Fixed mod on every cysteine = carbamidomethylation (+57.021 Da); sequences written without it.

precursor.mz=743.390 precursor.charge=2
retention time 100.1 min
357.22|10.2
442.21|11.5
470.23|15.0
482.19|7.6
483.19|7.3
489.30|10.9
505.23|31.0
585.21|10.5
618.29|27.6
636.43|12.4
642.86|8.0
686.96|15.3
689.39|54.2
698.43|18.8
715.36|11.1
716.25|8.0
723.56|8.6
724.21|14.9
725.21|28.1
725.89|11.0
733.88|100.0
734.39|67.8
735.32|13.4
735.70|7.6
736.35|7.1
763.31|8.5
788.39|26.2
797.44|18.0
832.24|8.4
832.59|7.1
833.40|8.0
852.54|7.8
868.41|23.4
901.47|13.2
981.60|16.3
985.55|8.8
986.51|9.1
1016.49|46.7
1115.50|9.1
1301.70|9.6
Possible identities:
1. AIDGIDLVALDADGK (firm, 99%)
Explained intensity: 54%
Bonds covered: 8 of 14
Protein match: SnoaL-like domain-containing protein (AB1Y20_006918, A0AB34IZQ2)
Species: Prymnesium parvum
Order taken from the database: A1-I2, D3-G4, D11-K15
Identified fragments: 357.22 -> b4, 442.21 -> a5, 470.23 -> b5, 505.23 -> y5, 585.21 -> b6, 618.29 -> y6, 689.39 -> y7, 698.43 -> b7, 734.39 -> parent-H2O(2+), 788.39 -> y8, 797.44 -> b8, 868.41 -> b9, 901.47 -> y9, 981.60 -> b10, 1016.49 -> y10, 1301.70 -> y13

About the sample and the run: Sample species: Prymnesium parvum. Protease: trypsin. The fragmentation method was CID, and the measurements were made on Orbitrap Fusion. MS2 resolution: low (0.5 m/z tolerance).